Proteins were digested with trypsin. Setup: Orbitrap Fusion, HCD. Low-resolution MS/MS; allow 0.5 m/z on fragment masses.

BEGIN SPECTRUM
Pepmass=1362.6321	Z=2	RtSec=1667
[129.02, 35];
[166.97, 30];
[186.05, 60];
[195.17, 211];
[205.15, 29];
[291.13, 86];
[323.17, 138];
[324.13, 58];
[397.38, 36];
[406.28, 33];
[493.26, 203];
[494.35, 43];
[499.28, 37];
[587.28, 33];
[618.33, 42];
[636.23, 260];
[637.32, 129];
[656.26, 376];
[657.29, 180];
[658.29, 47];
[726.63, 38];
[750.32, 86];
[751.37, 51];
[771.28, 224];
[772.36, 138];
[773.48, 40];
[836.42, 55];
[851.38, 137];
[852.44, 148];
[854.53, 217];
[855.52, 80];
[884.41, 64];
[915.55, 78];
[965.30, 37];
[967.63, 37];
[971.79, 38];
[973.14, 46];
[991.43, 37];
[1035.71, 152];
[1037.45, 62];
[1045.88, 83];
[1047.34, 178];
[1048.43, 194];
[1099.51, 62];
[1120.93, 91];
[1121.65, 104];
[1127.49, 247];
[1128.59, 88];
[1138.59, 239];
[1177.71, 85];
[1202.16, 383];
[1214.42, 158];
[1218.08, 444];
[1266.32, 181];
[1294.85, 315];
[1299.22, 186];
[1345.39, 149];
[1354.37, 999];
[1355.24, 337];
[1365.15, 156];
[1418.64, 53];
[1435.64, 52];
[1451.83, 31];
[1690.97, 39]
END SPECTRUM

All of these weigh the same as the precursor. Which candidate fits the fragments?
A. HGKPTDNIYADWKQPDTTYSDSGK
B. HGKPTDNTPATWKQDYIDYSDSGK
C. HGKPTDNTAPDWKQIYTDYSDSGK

B fits best. A count of matched b and y ions gives 9 for A, 14 for B and 11 for C.

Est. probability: 99%
Peak labels: y6 = 656.26, b6 = 636.23, y7 = 771.28, b2 = 195.17, y5 or a5 = 493.26, y6 13C = 657.29, y9 = 1047.34, b3 = 323.17, y7 13C = 772.36, b8 = 851.38, b6 13C = 637.32, y3 = 291.13, b7 = 750.32, y8 = 884.41, y2-H2O = 186.05, y12 = 1418.64, b7 13C = 751.37, b6-H2O = 618.33, a10 = 991.43, y1-H2O = 129.02, y4 = 406.28, a2 = 166.97